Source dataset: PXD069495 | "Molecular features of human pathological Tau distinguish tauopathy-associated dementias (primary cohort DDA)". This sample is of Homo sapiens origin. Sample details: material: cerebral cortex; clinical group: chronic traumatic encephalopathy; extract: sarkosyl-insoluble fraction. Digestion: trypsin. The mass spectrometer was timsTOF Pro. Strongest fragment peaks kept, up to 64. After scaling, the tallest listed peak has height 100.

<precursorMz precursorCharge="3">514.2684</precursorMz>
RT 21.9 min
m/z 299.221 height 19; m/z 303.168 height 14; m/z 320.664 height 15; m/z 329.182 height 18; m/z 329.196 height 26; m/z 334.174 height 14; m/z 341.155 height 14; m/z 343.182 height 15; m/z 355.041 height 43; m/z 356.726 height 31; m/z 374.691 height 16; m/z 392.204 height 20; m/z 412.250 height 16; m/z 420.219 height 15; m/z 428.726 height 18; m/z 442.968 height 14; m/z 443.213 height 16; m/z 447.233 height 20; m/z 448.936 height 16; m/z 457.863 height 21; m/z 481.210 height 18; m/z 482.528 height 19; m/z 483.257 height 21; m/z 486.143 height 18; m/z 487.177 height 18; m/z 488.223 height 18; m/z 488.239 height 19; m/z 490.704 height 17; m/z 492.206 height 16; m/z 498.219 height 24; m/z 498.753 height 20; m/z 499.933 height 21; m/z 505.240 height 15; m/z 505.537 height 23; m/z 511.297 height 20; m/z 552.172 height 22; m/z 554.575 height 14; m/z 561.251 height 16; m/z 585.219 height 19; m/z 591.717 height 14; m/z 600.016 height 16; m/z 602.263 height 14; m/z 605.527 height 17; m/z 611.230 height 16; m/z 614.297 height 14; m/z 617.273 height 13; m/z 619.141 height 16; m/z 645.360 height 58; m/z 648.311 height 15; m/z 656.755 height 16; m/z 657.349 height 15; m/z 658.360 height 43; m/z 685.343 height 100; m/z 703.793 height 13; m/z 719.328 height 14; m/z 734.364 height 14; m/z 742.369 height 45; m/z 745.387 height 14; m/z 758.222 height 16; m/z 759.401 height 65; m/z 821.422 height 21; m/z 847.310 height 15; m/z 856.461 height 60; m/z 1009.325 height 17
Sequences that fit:
* GLRPSC(pam)PNSQSPVK: 90%
PTMs: propionamide on C6 | Elemental formula: C64H109N21O21S | Explained intensity: 34% | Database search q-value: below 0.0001 | From protein: von Willebrand factor (VWF, P04275) | Location: 1922-1935 | Taxon: Homo sapiens | Stretches of unproven order: G1-S5, S9-P12, V13-K14
Explained peaks: 299.22 a3 | 334.17 b6-H2O++ | 343.18 b6++ | 412.25 y4-H2O | 420.22 y8-NH3++ | 428.73 y8++ | 511.30 b5 | 645.36 y6 | 648.31 b12++ | 657.35 a6 | 685.34 b6 | 742.37 y7-NH3 | 759.40 y7 | 856.46 y8